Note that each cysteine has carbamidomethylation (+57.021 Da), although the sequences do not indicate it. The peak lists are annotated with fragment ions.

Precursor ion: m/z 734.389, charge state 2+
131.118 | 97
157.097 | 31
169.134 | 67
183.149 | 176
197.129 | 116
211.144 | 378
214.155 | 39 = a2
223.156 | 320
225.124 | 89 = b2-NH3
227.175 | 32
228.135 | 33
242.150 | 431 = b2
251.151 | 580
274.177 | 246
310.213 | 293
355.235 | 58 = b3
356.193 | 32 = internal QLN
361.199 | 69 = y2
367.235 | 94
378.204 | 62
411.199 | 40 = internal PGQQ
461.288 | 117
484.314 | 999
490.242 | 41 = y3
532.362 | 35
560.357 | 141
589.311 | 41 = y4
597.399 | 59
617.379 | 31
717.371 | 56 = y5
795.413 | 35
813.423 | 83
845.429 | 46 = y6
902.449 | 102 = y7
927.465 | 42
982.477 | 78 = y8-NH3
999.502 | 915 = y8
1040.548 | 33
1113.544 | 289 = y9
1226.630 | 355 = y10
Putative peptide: IQLNPGQQVERW 0.99
Modifications: none; Elemental formula: C65H102N20O19; Cleavages seen: 9 of 11; Precursor neutral mass: 1466.763 Da

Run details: The sample derives from Caenorhabditis elegans. Experimental condition: strain: syp-4::ha(ie29); gfp::cosa-1(meIs8); genotype: HA-tagged SYP-4, GFP-tagged COSA-1; material: meiotic nuclei from germline; time: young adult (48 hours after L1); medium: peptone-enriched nematode growth medium with E. coli OP50; treatment: bait: anti-HA antibody (SYP-4::HA); extract: anti-HA immunoprecipitation, in-gel digestion. Cleavage enzyme: chymotrypsin.